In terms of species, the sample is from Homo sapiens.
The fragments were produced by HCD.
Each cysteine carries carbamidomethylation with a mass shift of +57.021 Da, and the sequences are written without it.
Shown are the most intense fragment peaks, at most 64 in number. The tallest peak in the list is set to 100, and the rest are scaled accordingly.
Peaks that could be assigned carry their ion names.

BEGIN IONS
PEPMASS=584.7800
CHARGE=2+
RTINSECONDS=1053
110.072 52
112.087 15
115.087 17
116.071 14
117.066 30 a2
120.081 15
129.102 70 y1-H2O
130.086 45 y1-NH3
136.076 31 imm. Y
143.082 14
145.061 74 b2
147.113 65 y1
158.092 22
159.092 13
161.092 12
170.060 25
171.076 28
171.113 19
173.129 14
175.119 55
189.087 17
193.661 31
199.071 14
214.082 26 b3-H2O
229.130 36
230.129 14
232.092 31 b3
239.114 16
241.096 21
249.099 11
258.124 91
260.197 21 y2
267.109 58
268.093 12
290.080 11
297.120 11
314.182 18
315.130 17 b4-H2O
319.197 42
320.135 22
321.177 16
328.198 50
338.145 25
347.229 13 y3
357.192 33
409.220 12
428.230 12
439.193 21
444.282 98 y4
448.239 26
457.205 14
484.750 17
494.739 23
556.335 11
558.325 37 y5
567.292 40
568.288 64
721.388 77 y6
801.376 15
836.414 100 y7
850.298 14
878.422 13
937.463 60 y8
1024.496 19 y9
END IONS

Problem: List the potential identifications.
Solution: SGSTN(deam)YNPSLK [99%]